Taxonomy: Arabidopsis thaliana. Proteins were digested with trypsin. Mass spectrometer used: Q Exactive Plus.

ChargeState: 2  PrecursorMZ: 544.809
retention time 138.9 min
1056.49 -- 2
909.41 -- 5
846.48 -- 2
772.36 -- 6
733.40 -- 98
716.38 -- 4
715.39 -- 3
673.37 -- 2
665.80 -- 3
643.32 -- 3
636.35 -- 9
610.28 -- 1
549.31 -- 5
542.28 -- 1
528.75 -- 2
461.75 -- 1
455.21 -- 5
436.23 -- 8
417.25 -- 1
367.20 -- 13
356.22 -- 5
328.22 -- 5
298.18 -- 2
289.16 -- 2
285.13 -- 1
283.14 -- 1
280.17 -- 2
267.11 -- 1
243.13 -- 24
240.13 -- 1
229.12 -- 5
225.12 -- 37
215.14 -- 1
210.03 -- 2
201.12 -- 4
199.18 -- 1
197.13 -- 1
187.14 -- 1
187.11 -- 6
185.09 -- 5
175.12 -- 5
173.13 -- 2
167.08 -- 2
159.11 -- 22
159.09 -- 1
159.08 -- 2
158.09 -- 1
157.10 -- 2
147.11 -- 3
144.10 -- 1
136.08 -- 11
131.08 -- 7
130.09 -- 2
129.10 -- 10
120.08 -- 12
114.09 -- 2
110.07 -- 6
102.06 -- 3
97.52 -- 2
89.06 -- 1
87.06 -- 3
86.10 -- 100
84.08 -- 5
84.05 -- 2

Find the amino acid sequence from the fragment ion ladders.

The precursor ion (m/z 544.809, charge 2+) has a neutral mass of 1087.603 Da.

y ions: C-terminus first, starting mass water plus a proton (19.018):
y1 175.12: +156.10 = R
y? 289.16: +114.04 = possibly N, or G + G
y? 436.23: +147.07 = F
y? 549.31: +113.08 = L/I
y? 636.35: +87.04 = S
y? 733.40: +97.05 = P
y? 846.48: +113.08 = L/I
Delta (MH+ - last y): 242.13 = a gap consistent with E + L/I, or K + N

In the b series, reading runs from the N-terminus and begins at a proton (1.007):
b2 243.13: +242.12 = a gap consistent with E + L/I, or K + N
b3 356.22: +113.09 = L/I

So far the sequence reads [242.12]LPSLF[114.04]R, with masses in place of the unread parts. Any L could be I.

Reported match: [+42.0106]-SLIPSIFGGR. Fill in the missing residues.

- [+42.0106]-SL: calculated 242.127, observed 242.12
- GG: calculated 114.043, observed 114.04
Whole peptide: calculated 1087.603 Da, measured 1087.603.

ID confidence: 99%
Peak annotations:
86.10	imm L/I
102.06	a(1)
120.08	imm F
157.10	int. PS-CO
158.09	y(1)-NH3
167.08	int. PS-H2O
173.13	int. SI-CO
175.12	y(1)
185.09	int. PS
201.12	int. SI
215.14	a(2)
225.12	b(2)-H2O
243.13	b(2)
280.17	int. IPS-H2O
289.16	y(3)
298.18	int. IPS
328.22	a(3)
356.22	b(3)
367.20	y(7)++
436.23	y(4)
549.31	y(5)
636.35	y(6)
715.39	y(7)-H2O
716.38	y(7)-NH3
733.40	y(7)
846.48	y(8)
Probable second peptide in the scan: SVVEYFHETYGFR (3+), giving b(2) 187.11, y(4) 542.28, y(5) 643.32, y(6) 772.36, y(7) 909.41, y(8) 1056.49